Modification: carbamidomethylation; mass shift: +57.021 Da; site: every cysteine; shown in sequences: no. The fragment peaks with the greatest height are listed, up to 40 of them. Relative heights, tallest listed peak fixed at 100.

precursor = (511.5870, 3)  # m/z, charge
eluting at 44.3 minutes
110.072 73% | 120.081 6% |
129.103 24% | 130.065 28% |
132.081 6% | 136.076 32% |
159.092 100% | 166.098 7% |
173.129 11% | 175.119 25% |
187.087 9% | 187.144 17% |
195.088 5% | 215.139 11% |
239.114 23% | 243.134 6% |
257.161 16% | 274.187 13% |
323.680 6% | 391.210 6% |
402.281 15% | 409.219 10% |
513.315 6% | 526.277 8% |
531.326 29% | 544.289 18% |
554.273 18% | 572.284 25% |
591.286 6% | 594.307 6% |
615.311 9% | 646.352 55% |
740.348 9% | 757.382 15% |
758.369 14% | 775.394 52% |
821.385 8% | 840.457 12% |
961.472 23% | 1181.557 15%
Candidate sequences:
- HTIGYWEDEKVR - 0.99
Mods: none; Chemical formula: C69H101N19O21; Monoisotopic mass: 1531.7419 Da; Error: -1.8 ppm; Matched intensity: 81%; Backbone bonds with an ion: 10 of 11; Protein match: Succinate dehydrogenase [ubiquinone] flavoprotein subunit, mitochondrial (LOC101256641, A0A3Q7F7G5); Organism: Solanum lycopersicum
Annotated peaks:
110.072 73% imm H | 120.081 6% unknown |
129.103 24% unknown | 130.065 28% unknown |
132.081 6% unknown | 136.076 32% imm Y |
159.092 100% imm W | 166.098 7% unknown |
173.129 11% unknown | 175.119 25% y1 |
187.087 9% unknown | 187.144 17% internal-TI-CO |
195.088 5% unknown | 215.139 11% internal-TI |
239.114 23% b2 | 243.134 6% unknown |
257.161 16% y2-NH3 | 274.187 13% y2 |
323.680 6% y5++ | 391.210 6% b4-H2O |
402.281 15% y3 | 409.219 10% b4 |
513.315 6% y4-H2O | 526.277 8% unknown |
531.326 29% y4 | 544.289 18% a5 |
554.273 18% b5-H2O | 572.284 25% b5 |
591.286 6% y9++ | 594.307 6% unknown |
615.311 9% unknown | 646.352 55% y5 |
740.348 9% b6-H2O | 757.382 15% y6-H2O |
758.369 14% b6 | 775.394 52% y6 |
821.385 8% unknown | 840.457 12% unknown |
961.472 23% y7 | 1181.557 15% y9

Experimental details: Sample origin: Solanum lycopersicum. Sample details: strain: Micro-Tom; material: stamens from 10 mm floral buds. The digestion used trypsin. What were the spectra measured on? Q Exactive.